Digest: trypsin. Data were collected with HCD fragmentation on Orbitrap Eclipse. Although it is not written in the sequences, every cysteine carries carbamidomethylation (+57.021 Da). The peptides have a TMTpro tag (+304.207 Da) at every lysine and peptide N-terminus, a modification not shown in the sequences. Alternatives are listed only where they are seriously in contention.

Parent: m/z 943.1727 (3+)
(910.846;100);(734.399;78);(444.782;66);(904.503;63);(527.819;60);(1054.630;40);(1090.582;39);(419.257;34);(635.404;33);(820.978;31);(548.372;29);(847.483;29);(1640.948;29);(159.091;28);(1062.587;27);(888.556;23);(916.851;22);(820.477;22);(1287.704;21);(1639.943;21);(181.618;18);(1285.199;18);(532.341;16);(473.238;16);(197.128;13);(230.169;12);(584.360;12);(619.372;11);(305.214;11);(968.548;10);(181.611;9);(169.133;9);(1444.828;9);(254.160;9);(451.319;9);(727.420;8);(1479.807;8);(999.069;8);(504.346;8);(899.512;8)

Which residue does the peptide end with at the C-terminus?
K, that is, lysine.

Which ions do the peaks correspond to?
451.319	y1
635.404	y3
888.556	y5
444.782	y5^2
419.257	b1
532.341	b2
619.372	b3
734.399	b4
847.483	b5
904.503	b6
1090.582	b7
1054.630	y7-98
527.819	y7-98^2
584.360	y8-98^2
1639.943	y12-98
820.477	y12-98^2
504.346	a2
1062.587	a7
169.133	internal PV-28
197.128	internal PV
254.160	internal PR
473.238	internal PVFE
159.091	Imm-W
305.214	whole tag
820.978	y12-98^2 13C
1640.948	y12-98 13C

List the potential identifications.
- NLSDIGWPVFEIPS[+79.9663]PRPSK | very strong